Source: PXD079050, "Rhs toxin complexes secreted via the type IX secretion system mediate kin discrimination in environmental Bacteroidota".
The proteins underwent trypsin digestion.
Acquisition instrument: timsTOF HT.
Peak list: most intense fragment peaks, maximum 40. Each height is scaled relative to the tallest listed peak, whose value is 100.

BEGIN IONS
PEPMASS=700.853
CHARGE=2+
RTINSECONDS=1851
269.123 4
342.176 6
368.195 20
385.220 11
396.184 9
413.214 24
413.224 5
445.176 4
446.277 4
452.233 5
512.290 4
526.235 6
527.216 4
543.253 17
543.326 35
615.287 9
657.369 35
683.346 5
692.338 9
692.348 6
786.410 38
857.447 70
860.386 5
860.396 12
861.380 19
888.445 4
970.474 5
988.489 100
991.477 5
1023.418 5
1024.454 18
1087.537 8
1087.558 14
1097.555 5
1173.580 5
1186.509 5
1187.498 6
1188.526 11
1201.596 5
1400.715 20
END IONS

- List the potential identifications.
  AGANVMAENPTLGR
Chance of being right: 99%
Could also be: nothing close

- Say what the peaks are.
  {"int. GANV": 342.176, "a5+": 385.220, "b5-NH3+": 396.184, "b5+": 413.214, "y4+": 446.277, "y5+": 543.326, "b7+": 615.287, "y6+": 657.369, "precursor-NH3++": 692.338, "y7+": 786.410, "y8+": 857.447, "y9-H2O+": 970.474, "y9+": 988.489, "y10+": 1087.558, "y11+": 1201.596}

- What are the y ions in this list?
  y4, y5, y6, y7, y8, y9, y10 and y11.

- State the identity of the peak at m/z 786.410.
  The m/z 786.410 peak is y7+, meaning the last 7 residues (ENPTLGR), charge 1+.